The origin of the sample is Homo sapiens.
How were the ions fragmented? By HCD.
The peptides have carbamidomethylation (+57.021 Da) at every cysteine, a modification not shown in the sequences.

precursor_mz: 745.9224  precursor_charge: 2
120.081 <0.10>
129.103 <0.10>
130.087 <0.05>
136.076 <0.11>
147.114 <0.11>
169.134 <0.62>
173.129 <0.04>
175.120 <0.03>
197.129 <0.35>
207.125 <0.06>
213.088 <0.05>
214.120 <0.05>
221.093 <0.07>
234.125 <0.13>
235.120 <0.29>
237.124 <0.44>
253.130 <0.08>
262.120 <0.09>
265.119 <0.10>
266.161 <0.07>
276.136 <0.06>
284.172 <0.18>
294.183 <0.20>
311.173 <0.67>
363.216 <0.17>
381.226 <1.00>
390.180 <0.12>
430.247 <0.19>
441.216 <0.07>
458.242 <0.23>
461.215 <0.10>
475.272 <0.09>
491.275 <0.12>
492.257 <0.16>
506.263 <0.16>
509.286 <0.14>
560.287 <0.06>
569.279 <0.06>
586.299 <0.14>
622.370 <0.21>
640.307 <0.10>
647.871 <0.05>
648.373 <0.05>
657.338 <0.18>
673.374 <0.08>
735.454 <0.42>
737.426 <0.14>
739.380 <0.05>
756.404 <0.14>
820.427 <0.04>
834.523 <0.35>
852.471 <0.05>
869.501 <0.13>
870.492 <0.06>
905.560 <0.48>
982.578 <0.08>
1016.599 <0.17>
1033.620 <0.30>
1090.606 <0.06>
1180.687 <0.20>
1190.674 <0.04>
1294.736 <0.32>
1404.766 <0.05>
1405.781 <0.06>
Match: PVNFQAVLLQPHK - 90%
Modifications: none
Chemical formula: C70H111N19O17
Theoretical neutral mass: 1489.8405 Da
Matched intensity: 80%
Backbone bonds with an ion: 11 of 12
Organism: Homo sapiens
Measured neutral mass: 1489.830 Da
Order not shown by the fragments: P1-V2
Explained peaks: Imm-F = 120.08; y1-H2O = 129.10; y1-NH3 = 130.09; y1 = 147.11; a2 = 169.13; b2 = 197.13; int(PH-CO) = 207.13; int(VN) = 214.12; int(NF-CO) = 234.13; int(PH) = 235.12; int(NF) = 262.12; y2-H2O = 266.16; int(FQ) = 276.14; y2 = 284.17; b3 = 311.17; y3-H2O = 363.22; y3 = 381.23; int(NFQ) = 390.18; a4 = 430.25; b4-NH3 = 441.22; b4 = 458.24; int(NFQA) = 461.22; y4-H2O = 491.28; y4-NH3 = 492.26; y4 = 509.29; b5-NH3 = 569.28; b5 = 586.30; y5 = 622.37; b6-NH3 = 640.31; y11++ = 647.87; y11++ M+1 = 648.37; b6 = 657.34; y6 = 735.45; b7-NH3 = 739.38; b7 = 756.40; y7 = 834.52; b8-NH3 = 852.47; y8 = 905.56; b9 = 982.58; y9-NH3 = 1016.60; y9 = 1033.62; y10 = 1180.69; y11 = 1294.74